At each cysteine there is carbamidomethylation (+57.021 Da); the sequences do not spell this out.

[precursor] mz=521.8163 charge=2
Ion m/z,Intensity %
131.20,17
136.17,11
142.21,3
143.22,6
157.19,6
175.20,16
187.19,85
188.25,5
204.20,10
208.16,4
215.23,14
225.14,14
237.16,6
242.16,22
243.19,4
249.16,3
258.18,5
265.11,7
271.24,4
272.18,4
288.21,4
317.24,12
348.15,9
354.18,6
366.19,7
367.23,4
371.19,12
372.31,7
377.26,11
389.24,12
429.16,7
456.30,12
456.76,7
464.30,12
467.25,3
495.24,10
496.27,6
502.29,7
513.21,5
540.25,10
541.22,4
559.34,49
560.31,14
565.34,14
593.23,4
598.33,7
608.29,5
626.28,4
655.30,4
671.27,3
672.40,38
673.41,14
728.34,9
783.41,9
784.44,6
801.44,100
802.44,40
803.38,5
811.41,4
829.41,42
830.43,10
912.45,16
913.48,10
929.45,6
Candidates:
1) LQELGITLR, 0.99
Chemical formula: C46H83N13O14 | Error: -0.2 ppm | Bond coverage: 8 of 8 | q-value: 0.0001 | Taxon: Trichodesmium erythraeum
Marked peaks: y1 = 175.20, y2 = 288.21, y3 = 389.24, y4 = 502.29, y5 = 559.34, y6 = 672.40, y7 = 801.44, y8 = 929.45, b2 = 242.16, b3 = 371.19, y1-18 = 157.19, y7-18 = 783.41, y8-17 = 912.45, b2-17 = 225.14, b3-17 = 354.18, b4-17 = 467.25, a4 or y8-18(2+) = 456.30, y5+i = 560.31, y6+i = 673.41, y7+i = 802.44, y8-17+i = 913.48

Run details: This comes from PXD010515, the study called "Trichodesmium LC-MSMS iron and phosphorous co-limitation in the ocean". Species: Trichodesmium erythraeum IMS101. Sample conditions: strain: IMS101. Proteolysis was carried out with trypsin. The experiment used Orbitrap Fusion as its mass spectrometer. Fragment m/z values are accurate only to about 0.5.